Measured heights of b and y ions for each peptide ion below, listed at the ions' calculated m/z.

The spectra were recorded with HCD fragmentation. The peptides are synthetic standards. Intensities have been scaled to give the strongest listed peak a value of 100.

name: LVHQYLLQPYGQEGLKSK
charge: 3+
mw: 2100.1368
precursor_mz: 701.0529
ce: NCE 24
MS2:
147.113(22) "y1" / 350.219(11) "b3" / 434.258(11) "b7^2" / 498.287(22) "b8^2"
553.796(100) "y10^2" / 641.341(11) "b5" / 754.425(44) "b6" / 867.509(33) "b7"
876.470(22) "y15^2" / 995.567(44) "b8" / 1009.531(11) "y9" / 1106.584(100) "y10"

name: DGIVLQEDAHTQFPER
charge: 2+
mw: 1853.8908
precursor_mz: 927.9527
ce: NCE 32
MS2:
173.056(2) "b2" / 175.119(18) "y1" / 286.140(100) "b3" / 385.208(43) "b4"
401.214(40) "y3" / 498.292(9) "b5" / 548.283(24) "y4" / 615.281(2) "y10^2"
676.341(19) "y5" / 679.310(8) "y11^2" / 735.852(19) "y12^2" / 776.376(3) "b14^2"
777.389(41) "y6" / 785.386(17) "y13^2" / 870.439(6) "y15^2" / 914.448(31) "y7"
985.485(42) "y8" / 1078.516(6) "b10" / 1100.512(36) "y9" / 1179.564(3) "b11"
1229.555(43) "y10" / 1307.623(3) "b12" / 1357.613(45) "y11" / 1454.691(8) "b13"
1470.697(39) "y12" / 1569.766(6) "y13"

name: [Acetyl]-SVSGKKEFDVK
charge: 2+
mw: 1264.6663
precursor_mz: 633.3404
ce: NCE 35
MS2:
147.113(68) "y1" / 229.118(12) "b2" / 246.181(100) "y2" / 316.150(5) "b3"
361.208(8) "y3" / 475.769(5) "y8^2" / 508.277(14) "y4" / 510.753(9) "b9^2"
519.285(11) "y9^2" / 629.362(7) "b6" / 637.319(14) "y5" / 758.404(14) "b7"
765.414(19) "y6" / 893.509(4) "y7" / 905.473(5) "b8" / 950.531(17) "y8"
1020.500(31) "b9" / 1037.563(27) "y9" / 1119.568(4) "b10"

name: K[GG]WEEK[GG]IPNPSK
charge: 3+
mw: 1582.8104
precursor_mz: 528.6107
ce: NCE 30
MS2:
147.113(7) "y1" / 234.145(4) "y2" / 271.650(11) "y5^2" / 328.192(2) "y6^2"
331.198(35) "y3" / 429.224(9) "b2" / 445.241(6) "y4" / 449.261(1) "y7^2"
465.227(8) "b5^2" / 521.769(4) "b6^2" / 542.293(100) "y5" / 558.267(7) "b3"
655.377(10) "y6" / 687.310(6) "b4" / 929.448(12) "b5" / 1042.532(4) "b6"

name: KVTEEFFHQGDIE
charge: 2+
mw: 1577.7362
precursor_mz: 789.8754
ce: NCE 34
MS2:
148.060(33) "y1" / 228.171(52) "b2" / 261.145(24) "y2" / 329.218(14) "b3"
458.261(10) "b4" / 509.753(14) "b8^2" / 561.251(29) "y5" / 573.783(19) "b9^2"
587.304(10) "b5" / 602.293(10) "b10^2" / 659.807(100) "b11^2" / 698.310(86) "y6"
716.349(10) "b12^2" / 734.372(14) "b6" / 845.379(24) "y7" / 881.440(19) "b7"
992.447(14) "y8" / 1018.499(33) "b8" / 1121.490(10) "y9" / 1250.532(5) "y10"
1318.606(5) "b11" / 1351.580(29) "y11"

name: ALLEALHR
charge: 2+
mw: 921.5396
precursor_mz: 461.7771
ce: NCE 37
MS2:
175.119(65) "y1" / 185.128(68) "b2" / 248.653(3) "y4^2" / 298.213(6) "b3"
312.178(24) "y2" / 313.174(5) "y5^2" / 369.716(6) "y6^2" / 425.262(24) "y3"
426.259(5) "y7^2" / 427.255(3) "b4" / 496.299(94) "y4" / 625.342(100) "y5"
738.426(79) "y6" / 851.510(3) "y7"

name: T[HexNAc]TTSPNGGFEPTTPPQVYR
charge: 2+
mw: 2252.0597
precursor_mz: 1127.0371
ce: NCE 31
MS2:
175.119(2) "y1" / 338.182(10) "y2" / 437.251(2) "y3" / 662.362(7) "y5"
759.415(100) "y6" / 830.410(44) "y15^2" / 860.462(11) "y7" / 873.926(13) "y16^2"
924.450(2) "y17^2" / 961.510(2) "y8" / 1058.563(81) "y9" / 1187.605(21) "y10"
1334.674(9) "y11" / 1391.695(8) "y12" / 1448.717(7) "y13" / 1562.760(2) "y14"
1659.812(9) "y15"